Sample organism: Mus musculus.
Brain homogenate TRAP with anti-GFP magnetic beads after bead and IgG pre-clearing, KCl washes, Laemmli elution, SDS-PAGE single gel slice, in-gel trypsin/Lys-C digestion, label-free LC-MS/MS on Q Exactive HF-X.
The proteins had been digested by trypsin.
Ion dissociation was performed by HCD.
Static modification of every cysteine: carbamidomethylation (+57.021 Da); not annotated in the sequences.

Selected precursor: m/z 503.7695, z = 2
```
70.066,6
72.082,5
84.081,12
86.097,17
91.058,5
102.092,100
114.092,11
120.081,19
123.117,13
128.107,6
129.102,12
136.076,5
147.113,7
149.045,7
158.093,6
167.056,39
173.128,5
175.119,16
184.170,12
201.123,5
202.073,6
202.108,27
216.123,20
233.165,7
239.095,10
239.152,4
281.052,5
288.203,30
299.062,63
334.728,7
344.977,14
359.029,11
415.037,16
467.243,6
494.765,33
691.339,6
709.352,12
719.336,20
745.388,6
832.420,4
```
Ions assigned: 72.082 [immonium V] | 86.097 [immonium L/I] | 114.092 [a1] | 136.076 [immonium Y] | 158.093 [y1-17] | 175.119 [y1] | 288.203 [y2] | 494.765 [precursor-18(2+)] | 691.339 [y5-18] | 709.352 [y5] | 719.336 [b5] | 832.420 [b6]
Putative IDs:
#1 (ac)-VREYELR | 0.65
#2 something else | 0.35
Neutral mass: 1005.524 Da